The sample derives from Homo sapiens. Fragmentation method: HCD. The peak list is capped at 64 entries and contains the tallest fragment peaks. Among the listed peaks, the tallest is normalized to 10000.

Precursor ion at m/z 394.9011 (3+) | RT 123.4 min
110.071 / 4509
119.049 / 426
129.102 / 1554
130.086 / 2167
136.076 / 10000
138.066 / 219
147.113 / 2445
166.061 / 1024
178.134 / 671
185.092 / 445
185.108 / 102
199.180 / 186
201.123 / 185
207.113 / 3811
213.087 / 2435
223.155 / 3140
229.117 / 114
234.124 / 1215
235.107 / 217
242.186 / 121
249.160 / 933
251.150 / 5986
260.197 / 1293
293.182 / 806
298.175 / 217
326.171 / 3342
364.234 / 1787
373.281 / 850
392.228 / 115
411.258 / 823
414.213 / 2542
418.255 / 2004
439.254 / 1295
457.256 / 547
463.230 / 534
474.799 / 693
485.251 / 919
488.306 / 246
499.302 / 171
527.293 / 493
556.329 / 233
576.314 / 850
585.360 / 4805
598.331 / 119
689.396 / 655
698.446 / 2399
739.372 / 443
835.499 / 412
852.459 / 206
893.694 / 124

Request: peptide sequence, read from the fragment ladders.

The neutral mass of the precursor (m/z 394.9011, 3+) is 1181.681 Da.

For the y series, read from the C-terminus and start from water plus a proton (19.018):
y1 147.113: +128.095 = K
y2 260.197: +113.084 = L/I
y3 373.281: +113.084 = L/I
y4 488.306: +115.025 = D
y5 585.360: +97.054 = P
y6 698.446: +113.086 = L/I
y7 835.499: +137.053 = H
Remainder from the last y ion to MH+: 347.19 = a gap, left open

b ladder as read from the N-terminus, with a proton (1.007) as the base:
b2 235.107: +234.100 = a gap that could be A + Y, or F + S, or H + P
b4 485.251: +250.144 = a gap that could be H + L/I
b5 598.331: +113.080 = L/I

The complement of y 835.499 lies 113.09 from b 235.107: L/I

The steps fix [234.100 Da]LHLPDLLK, where a mass stands for residues that they leave open. Read L as L or I.

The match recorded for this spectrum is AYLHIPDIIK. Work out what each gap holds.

234.100: AY, 234.100 by calculation
Calculated mass 1181.681 Da; observed 1181.681 Da.

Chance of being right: 99%
Fragment matches:
mz,ion
110.071,H immonium
129.102,y1-H2O
130.086,y1-NH3
136.076,Y immonium
147.113,y1
185.092,internal PD-CO
201.123,internal DI-CO
207.113,a2
213.087,internal PD
223.155,internal LH-CO
229.117,internal DI
234.124,b4-H2O++
235.107,b2
242.186,y2-H2O
251.150,internal LH
260.197,y2
293.182,y5++
326.171,internal IPD
364.234,internal LHI
373.281,y3
414.213,internal YLH
418.255,y7++
439.254,internal IPDI
457.256,a4
463.230,internal HIPD
474.799,y8++
485.251,b4
488.306,y4
527.293,internal YLHI
556.329,y9++
585.360,y5
598.331,b5
698.446,y6
835.499,y7